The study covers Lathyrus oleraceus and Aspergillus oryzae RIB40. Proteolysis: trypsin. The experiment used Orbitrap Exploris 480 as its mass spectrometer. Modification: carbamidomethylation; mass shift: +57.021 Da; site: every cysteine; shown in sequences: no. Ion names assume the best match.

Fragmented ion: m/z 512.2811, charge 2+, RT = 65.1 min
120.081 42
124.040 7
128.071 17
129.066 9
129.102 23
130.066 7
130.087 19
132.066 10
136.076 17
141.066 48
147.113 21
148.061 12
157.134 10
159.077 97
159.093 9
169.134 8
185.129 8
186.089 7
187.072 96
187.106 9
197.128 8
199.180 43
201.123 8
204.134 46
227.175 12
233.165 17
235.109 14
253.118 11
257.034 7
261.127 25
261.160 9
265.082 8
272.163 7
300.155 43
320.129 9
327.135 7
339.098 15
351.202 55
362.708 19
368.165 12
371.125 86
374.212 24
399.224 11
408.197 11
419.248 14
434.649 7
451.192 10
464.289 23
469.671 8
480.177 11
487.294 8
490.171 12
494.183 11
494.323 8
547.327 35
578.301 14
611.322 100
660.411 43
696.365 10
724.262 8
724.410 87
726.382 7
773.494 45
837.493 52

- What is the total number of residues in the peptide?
  9 residues long.

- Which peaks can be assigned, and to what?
  y1	147.113
y2	204.134
y3	351.202
y4	464.289
y5	611.322
y6	724.410
y6++	362.708
y7	837.493
y7++	419.248
b2	187.072
b3	300.155
y1-H2O	129.102
y1-NH3	130.087
y2-NH3	187.106
y5-CH4SO	547.327
y6-CH4SO	660.411
y7-CH4SO	773.494
a2	159.077
a3	272.163
int. LI-CO	199.180
int. LI	227.175
int. IF-CO	233.165
int. IM(ox)	261.127
int. IF	261.160
int. LIM(ox)	374.212
int. M(ox)IF	408.197
int. LIM(ox)I	487.294
Imm-F	120.081

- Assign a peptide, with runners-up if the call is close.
  1. GELIM(ox)IFGK: 99%